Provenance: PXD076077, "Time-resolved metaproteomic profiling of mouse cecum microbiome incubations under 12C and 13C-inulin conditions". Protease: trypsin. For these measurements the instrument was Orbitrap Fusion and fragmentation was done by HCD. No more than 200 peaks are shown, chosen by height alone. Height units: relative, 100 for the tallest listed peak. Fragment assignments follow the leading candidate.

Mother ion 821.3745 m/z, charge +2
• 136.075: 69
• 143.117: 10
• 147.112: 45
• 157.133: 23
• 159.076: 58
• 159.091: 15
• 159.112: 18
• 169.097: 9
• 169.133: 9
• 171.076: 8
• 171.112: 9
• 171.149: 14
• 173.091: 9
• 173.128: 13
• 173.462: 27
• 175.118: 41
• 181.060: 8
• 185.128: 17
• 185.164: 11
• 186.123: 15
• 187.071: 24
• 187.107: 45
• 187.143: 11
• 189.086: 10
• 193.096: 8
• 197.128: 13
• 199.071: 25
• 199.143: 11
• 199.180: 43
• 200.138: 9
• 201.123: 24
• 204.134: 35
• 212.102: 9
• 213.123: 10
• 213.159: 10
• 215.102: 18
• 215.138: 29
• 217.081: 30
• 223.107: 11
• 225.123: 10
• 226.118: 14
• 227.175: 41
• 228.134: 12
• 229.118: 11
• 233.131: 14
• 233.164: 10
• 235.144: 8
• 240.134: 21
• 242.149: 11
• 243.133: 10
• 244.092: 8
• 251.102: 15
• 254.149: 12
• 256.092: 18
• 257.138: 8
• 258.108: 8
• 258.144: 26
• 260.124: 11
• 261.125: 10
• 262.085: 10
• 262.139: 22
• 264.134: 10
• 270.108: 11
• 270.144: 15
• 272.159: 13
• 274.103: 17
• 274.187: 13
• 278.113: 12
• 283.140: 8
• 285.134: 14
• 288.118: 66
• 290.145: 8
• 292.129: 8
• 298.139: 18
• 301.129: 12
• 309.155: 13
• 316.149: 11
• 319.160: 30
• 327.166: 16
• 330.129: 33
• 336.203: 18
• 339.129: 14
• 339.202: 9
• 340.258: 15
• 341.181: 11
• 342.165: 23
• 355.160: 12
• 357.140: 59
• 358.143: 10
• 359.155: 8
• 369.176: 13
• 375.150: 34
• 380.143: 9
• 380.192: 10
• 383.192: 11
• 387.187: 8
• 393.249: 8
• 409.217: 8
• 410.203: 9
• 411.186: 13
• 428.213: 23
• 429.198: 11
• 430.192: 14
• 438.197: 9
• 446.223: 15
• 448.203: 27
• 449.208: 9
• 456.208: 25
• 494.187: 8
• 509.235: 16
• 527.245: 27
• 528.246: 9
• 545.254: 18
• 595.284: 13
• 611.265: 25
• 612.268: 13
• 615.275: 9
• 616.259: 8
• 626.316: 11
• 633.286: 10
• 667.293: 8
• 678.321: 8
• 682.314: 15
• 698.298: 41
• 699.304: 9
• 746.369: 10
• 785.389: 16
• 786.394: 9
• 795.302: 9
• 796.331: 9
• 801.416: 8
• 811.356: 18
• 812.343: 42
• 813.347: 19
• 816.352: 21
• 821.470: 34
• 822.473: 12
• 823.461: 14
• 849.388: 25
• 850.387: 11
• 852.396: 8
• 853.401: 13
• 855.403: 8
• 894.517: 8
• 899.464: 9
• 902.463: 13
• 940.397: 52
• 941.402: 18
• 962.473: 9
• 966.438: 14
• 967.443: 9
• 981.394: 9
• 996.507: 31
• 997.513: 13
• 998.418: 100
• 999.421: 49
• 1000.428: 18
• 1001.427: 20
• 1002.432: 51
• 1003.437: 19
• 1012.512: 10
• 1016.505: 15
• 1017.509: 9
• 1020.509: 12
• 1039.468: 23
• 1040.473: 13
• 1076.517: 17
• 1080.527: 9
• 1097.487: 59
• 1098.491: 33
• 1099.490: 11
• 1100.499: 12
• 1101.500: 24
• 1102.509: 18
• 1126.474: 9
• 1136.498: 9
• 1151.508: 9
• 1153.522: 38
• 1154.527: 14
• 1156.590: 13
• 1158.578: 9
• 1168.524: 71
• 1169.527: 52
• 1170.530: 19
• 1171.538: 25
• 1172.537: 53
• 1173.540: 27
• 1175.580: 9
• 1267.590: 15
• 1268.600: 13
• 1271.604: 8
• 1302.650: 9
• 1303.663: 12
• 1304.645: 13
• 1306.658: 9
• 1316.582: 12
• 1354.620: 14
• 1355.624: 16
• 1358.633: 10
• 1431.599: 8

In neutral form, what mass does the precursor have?
Subtract 1.00728 from the m/z and multiply the result by 2: 1640.734 Da.

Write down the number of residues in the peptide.
A total of 15 residues.

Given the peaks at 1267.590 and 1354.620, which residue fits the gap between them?
Here the gap is 87.030, a match for serine (S) with its residue mass of 87.032.

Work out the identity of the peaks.
136.075 is Y immonium, 147.112 is y(1), 159.076 is b(2), 159.091 is W immonium, 186.123 is y(2)-18, 187.107 is y(2)-17, 204.134 is y(2), 240.134 is internal SVA-18, 256.092 is internal GES-18, 258.144 is internal SVA, 260.124 is a(3), 270.108 is b(3)-18, 274.103 is internal GES, 288.118 is b(3), 298.139 is internal ESV-18, 316.149 is internal ESV, 319.160 is y(3), 357.140 is b(4)-18, 358.143 is b(4)-18 isotope, 375.150 is b(4), 380.143 is internal SYE, 430.192 is y(4)-18, 448.203 is y(4), 449.208 is y(4) isotope, 456.208 is b(5)-18, 494.187 is internal NSYE, 527.245 is b(6)-18, 528.246 is b(6)-18 isotope, 545.254 is b(6), 611.265 is y(5), 612.268 is y(5) isotope, 626.316 is b(7)-18, 698.298 is y(6), 699.304 is y(6) isotope, 812.343 is y(7), 813.347 is y(7) isotope, 981.394 is y(8)-17, 998.418 is y(8), 999.421 is y(8) isotope, 1000.428 is y(8) 2nd isotope, 1001.427 is y(8) 3rd isotope, 1097.487 is y(9), 1098.491 is y(9) isotope, 1099.490 is y(9) 2nd isotope, 1100.499 is y(9) 3rd isotope, 1168.524 is y(10), 1169.527 is y(10) isotope, 1170.530 is y(10) 2nd isotope, 1171.538 is y(10) 3rd isotope, 1267.590 is y(11), 1268.600 is y(11) isotope, 1354.620 is y(12), 1355.624 is y(12) isotope

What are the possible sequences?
{"TGESVAVWNSYEDGK": "very strong, 99%"}
Likely co-fragmented peptide: ELGSEC[Carbamidomethyl]GIEFDEEK, charge 2, m/z 821.35; its peaks: 243.133 is b(2), 387.187 is b(4), 667.293 is y(5), 796.331 is y(6), 966.438 is y(8), 1126.474 is y(9)